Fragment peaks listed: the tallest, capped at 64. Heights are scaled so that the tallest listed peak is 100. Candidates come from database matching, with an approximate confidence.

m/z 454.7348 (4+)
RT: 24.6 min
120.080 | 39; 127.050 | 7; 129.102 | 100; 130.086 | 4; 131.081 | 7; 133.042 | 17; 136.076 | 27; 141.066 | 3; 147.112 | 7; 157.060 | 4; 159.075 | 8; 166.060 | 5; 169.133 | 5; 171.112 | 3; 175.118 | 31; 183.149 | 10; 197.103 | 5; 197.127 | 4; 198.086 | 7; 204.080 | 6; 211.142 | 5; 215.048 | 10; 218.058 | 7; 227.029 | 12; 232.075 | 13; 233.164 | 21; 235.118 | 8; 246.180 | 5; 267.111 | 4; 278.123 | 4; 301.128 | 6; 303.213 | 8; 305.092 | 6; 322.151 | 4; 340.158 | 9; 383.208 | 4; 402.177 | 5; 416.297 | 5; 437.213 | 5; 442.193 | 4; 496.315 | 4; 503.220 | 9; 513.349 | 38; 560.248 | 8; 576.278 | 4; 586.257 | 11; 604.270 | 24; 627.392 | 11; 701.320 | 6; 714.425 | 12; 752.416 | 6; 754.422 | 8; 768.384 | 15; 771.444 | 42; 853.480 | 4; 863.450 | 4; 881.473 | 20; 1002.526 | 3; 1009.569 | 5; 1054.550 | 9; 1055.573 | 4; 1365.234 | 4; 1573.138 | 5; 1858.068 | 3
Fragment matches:
m/z 175.118: y1 +R
m/z 303.213: y2 +K
m/z 416.297: y3 +L
m/z 513.349: y4 +P
m/z 627.392: y5 +N
m/z 714.425: y6 +S
m/z 771.444: y7 +G
m/z 340.158: b3 +TTH
m/z 503.220: b4 +Y
m/z 604.270: b5 +T
m/z 701.320: b6 +P
m/z 754.422: y7-NH3
m/z 322.151: b3-H2O
m/z 586.257: b5-H2O
m/z 576.278: a5
m/z 305.092: internal C[+57.0215]GS
m/z 402.177: internal THY
m/z 133.042: imm. C(cam)
m/z 136.076: imm. Y
Matches:
* TTHYTPLAC[+57.0215]GSNPLKR - confident, 99%
Modified residues: carbamidomethylation on C9
Calculated mass: 1814.9098 Da
Share of listed intensity explained: 39%
Bond coverage: 11 of 15
Protein: H/ACA ribonucleoprotein complex subunit DKC1 (DKC1, O60832)
Protein positions: 66-81
Measured neutral mass: 1814.910 Da
Order not shown by the fragments: T1-H3, L7-C9

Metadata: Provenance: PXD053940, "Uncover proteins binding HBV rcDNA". Species of origin: Homo sapiens. Peptides were produced with trypsin as the protease. The instrument in this experiment was Orbitrap Exploris 480; ions were fragmented by HCD.